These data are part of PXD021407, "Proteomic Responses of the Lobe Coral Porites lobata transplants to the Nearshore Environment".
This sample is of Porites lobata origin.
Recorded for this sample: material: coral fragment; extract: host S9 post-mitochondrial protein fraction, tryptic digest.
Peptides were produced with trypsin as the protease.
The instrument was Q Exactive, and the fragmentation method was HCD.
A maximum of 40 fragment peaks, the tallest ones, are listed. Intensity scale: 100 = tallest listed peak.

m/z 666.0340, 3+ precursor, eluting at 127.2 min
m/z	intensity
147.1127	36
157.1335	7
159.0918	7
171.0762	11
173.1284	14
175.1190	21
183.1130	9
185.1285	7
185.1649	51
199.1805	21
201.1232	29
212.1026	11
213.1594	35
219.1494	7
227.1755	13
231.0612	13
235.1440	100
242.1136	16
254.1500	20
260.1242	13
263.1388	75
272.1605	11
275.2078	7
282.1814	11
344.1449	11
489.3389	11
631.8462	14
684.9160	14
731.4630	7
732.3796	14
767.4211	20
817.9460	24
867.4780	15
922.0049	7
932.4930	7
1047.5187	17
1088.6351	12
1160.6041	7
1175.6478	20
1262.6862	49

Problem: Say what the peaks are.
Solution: 235.1440 [a2], 263.1388 [b2], 1262.6862 [y11], 147.1127 [y1], 201.1232 [internal VT], 817.9460 [y15++], 199.1805 [internal LL-CO], 767.4211 [y14++], 1175.6478 [y10], 254.1500 [internal SAL-H2O], 242.1136 [internal TSA-H2O], 867.4780 [y16++], 173.1284 [internal VT-CO], 631.8462 [y11++], 227.1755 [internal LL], 260.1242 [internal TSA], 489.3389 [y4], 272.1605 [internal SAL], 183.1130 [internal VT-H2O], 185.1285 [internal AL], 275.2078 [y2], 731.4630 [y6], 157.1335 [internal AL-CO]

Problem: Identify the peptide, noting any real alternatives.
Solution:
1. VYVTSALSSDELLETIKK - very high, 99%

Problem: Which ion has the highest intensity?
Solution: At m/z 235.1440 the ion is a2, which denotes the first 2 residues (VY), charge 1+, minus CO.